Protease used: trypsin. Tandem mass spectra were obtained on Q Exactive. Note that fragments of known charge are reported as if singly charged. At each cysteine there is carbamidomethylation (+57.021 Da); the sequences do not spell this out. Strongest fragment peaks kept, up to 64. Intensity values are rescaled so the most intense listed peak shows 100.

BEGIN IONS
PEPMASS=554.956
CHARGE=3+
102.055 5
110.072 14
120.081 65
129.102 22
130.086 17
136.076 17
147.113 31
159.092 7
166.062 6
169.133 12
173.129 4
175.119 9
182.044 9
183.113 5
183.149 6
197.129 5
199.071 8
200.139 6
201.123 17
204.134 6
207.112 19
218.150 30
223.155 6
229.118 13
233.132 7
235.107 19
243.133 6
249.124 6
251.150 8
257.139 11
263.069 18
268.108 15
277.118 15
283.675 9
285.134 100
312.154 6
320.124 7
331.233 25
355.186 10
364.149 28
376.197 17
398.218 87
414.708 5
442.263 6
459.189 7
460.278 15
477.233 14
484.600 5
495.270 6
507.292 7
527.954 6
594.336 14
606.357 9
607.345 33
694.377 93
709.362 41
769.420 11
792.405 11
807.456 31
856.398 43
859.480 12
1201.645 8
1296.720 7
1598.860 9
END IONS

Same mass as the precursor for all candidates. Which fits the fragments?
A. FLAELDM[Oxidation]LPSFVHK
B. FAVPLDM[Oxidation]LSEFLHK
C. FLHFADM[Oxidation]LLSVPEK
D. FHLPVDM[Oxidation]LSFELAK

Option D.

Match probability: 99%
Peak assignments: 102.055 -> immonium E, 110.072 -> immonium H, 120.081 -> immonium F, 129.102 -> y1-H2O, 130.086 -> y1-NH3, 147.113 -> y1, 169.133 -> int PV-CO, 197.129 -> int PV, 200.139 -> y2-H2O, 201.123 -> y2-NH3, 207.112 -> int SF-CO, 218.150 -> y2, 223.155 -> int HL-CO, 235.107 -> int SF, 243.133 -> int EL, 249.124 -> int FE-CO, 251.150 -> int HL, 257.139 -> a2, 263.069 -> int DM[Oxidation], 277.118 -> int FE, 285.134 -> b2, 312.154 -> int PVD, 331.233 -> y3, 355.186 -> b6++, 364.149 -> int SFE, 398.218 -> b3, 442.263 -> y4-H2O, 459.189 -> int PVDM[Oxidation], 460.278 -> y4, 477.233 -> int LSFE, 495.270 -> b4, 594.336 -> b5, 607.345 -> y5, 694.377 -> y6, 709.362 -> b6, 792.405 -> b7-CH4SO, 807.456 -> y7, 856.398 -> b7, 1201.645 -> y11-CH4SO